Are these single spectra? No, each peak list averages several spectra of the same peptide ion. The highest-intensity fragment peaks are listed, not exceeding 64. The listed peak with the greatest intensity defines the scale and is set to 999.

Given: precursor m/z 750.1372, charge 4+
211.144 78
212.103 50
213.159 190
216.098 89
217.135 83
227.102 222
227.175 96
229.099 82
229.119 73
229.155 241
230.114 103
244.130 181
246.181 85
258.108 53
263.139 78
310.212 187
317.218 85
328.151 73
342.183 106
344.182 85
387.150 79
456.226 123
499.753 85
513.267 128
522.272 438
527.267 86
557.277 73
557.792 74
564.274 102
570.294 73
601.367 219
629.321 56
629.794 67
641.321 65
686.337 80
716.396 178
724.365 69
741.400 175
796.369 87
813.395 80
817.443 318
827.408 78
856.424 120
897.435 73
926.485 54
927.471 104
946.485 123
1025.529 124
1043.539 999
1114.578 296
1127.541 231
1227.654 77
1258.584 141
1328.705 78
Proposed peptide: GQPMLNTAIDAAEMILTLAPETN[+0.9840]GQVAVK, probability 0.99
Molecular formula: C129H217N33O44S2
Share of listed intensity explained: 65%
Protein match: Respiratory nitrate reductase 1 alpha chain (narG, P09152)
Location: 942-970
Fragment matches: NT internal at 216.10; PE internal at 227.10; IL internal at 227.18; PM internal at 229.10; ID internal at 229.12; y2-NH3 at 229.16; y2 at 246.18; DAA internal at 258.11; y3 at 317.22; PET internal at 328.15; PML internal at 342.18; DAAE internal at 387.15; PMLN internal at 456.23; y10-H2O++ at 513.27; y10++ at 522.27; b5 at 527.27; PMLNT internal at 557.28; y11++ at 557.79; y6 at 601.37; y7 at 716.40; b8-NH3 at 796.37; b8 at 813.40; y8 at 817.44; b9 at 926.49; y9 at 946.49; y10-H2O at 1025.53; y10 at 1043.54; y11 at 1114.58; y12 at 1227.65; y13 at 1328.71

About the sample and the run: Derived from Escherichia coli. Fragmented using HCD.